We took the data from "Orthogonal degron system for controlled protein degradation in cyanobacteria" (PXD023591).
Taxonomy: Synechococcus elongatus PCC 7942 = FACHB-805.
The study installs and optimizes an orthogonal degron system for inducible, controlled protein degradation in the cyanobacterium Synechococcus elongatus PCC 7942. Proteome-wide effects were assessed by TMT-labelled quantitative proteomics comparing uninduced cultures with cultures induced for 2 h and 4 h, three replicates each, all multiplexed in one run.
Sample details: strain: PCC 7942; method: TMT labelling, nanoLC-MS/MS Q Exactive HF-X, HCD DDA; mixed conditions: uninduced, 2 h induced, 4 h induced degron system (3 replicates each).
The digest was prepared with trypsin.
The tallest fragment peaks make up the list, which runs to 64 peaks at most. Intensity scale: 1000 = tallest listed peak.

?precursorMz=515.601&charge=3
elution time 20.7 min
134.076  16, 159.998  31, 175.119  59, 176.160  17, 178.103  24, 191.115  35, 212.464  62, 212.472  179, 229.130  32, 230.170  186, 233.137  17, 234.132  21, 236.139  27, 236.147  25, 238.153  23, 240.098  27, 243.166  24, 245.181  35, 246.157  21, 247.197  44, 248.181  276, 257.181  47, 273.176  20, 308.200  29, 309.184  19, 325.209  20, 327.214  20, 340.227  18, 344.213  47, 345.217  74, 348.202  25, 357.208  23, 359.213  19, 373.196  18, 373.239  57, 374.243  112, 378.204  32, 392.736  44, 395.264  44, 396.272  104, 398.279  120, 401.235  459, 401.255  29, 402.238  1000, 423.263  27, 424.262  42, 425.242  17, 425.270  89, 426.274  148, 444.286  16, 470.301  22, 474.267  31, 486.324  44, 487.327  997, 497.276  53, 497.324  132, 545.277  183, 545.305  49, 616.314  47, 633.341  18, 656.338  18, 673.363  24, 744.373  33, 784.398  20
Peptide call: (+229.16)-EADAQQQAEVAR
Confidence: very likely
Modified residues: a TMT 6/10/11-plex tag on the N-terminus
Calculated monoisotopic mass: 1543.7793 Da
Protein: Band 7 protein (SEA0026, Q54705)
Organism: Synechococcus elongatus
Neutral mass: 1543.781 Da
Fragment ions:
134.076  16 [unassigned], 159.998  31 [unassigned], 175.119  59 [y1], 176.160  17 [unassigned], 178.103  24 [unassigned], 191.115  35 [unassigned], 212.464  62 [unassigned], 212.472  179 [unassigned], 229.130  32 [y2-NH3], 230.170  186 [tag ion], 233.137  17 [unassigned], 234.132  21 [unassigned], 236.139  27 [unassigned], 236.147  25 [unassigned], 238.153  23 [unassigned], 240.098  27 [unassigned], 243.166  24 [unassigned], 245.181  35 [unassigned], 246.157  21 [y2], 247.197  44 [unassigned], 248.181  276 [unassigned], 257.181  47 [unassigned], 273.176  20 [unassigned], 308.200  29 [unassigned], 309.184  19 [unassigned], 325.209  20 [unassigned], 327.214  20 [y3-H2O], 340.227  18 [unassigned], 344.213  47 [unassigned], 345.217  74 [unassigned], 348.202  25 [unassigned], 357.208  23 [unassigned], 359.213  19 [b1], 373.196  18 [unassigned], 373.239  57 [unassigned], 374.243  112 [unassigned], 378.204  32 [unassigned], 392.736  44 [unassigned], 395.264  44 [unassigned], 396.272  104 [unassigned], 398.279  120 [unassigned], 401.235  459 [unassigned], 401.255  29 [unassigned], 402.238  1000 [unassigned], 423.263  27 [unassigned], 424.262  42 [unassigned], 425.242  17 [unassigned], 425.270  89 [unassigned], 426.274  148 [unassigned], 444.286  16 [unassigned], 470.301  22 [unassigned], 474.267  31 [y4], 486.324  44 [unassigned], 487.327  997 [unassigned], 497.276  53 [unassigned], 497.324  132 [unassigned], 545.277  183 [b3], 545.305  49 [y5], 616.314  47 [b4], 633.341  18 [unassigned], 656.338  18 [y6-NH3], 673.363  24 [y6], 744.373  33 [b5], 784.398  20 [y7-NH3]